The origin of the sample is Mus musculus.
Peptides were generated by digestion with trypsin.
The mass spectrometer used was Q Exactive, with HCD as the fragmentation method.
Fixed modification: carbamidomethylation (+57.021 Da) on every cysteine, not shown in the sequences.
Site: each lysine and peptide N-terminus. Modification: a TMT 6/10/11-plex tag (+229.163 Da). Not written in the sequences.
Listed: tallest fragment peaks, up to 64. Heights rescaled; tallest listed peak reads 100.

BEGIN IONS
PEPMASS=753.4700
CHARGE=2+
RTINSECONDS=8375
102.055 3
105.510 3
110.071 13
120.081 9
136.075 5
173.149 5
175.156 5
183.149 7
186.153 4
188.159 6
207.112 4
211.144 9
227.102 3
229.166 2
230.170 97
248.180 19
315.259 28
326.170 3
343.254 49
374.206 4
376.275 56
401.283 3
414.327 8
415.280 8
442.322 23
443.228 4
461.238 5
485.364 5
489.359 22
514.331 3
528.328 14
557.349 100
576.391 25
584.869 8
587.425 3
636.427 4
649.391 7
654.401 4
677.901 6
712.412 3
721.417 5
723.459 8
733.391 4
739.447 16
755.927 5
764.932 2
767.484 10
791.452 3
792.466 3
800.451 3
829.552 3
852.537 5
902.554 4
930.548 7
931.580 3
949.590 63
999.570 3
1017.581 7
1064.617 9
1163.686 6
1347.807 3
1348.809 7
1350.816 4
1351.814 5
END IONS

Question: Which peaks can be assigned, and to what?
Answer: y1 376.275; y2 489.359; y3 576.391; y4 739.447; y5 852.537; y6 949.590; y7 1064.617; y8 1163.686; b1 343.254; b2 442.322; b3 557.349; b4 654.401; b5 767.484; b6 930.548; b7 1017.581; y6-H2O 931.580; b7-H2O 999.570; a1 315.259; a2 414.327; a6 902.554; PL-CO internal 183.149; PL internal 211.144; DPL internal 326.170; PLY internal 374.206; PLYS internal 461.238; immonium Y 136.075; whole tag 230.170

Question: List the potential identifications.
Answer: LVDPLYSIK
Chance of being right: 99%